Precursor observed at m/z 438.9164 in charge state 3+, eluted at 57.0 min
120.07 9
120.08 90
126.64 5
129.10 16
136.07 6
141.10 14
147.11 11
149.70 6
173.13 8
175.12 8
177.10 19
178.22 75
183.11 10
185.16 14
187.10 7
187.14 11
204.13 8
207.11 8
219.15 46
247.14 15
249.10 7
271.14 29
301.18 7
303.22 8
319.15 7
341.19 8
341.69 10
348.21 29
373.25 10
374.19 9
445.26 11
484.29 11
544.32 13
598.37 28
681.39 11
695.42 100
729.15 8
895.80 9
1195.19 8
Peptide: FVMK(gg)PPQVVR (firm, 98%)
Modifications: a diglycine remnant of ubiquitin on K4
Share of listed intensity explained: 49%
Bonds covered: 5 of 9
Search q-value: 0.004
Protein: Eukaryotic translation initiation factor 2 subunit 2 (EIF2S2, P20042)
Position in protein: 202-211
Species: Homo sapiens
Fragment annotation: 695.42 y6, 120.08 immonium F, 219.15 a2, 348.21 y6++, 598.37 y5, 247.14 b2, 484.29 y4-NH3, 373.25 y3, 374.19 internal MK(gg), 175.12 y1

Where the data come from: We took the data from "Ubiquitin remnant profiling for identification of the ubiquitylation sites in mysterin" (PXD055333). The sample was taken from Homo sapiens. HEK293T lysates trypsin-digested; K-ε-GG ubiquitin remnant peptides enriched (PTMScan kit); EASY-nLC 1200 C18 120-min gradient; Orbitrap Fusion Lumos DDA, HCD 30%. Recorded for this sample: strain: HEK293T; material: cells; extract: K-ε-GG ubiquitin remnant peptide enrichment. Proteins were proteolysed with trypsin. The peptide ions were fragmented by HCD; the mass spectrometer was Orbitrap Fusion Lumos.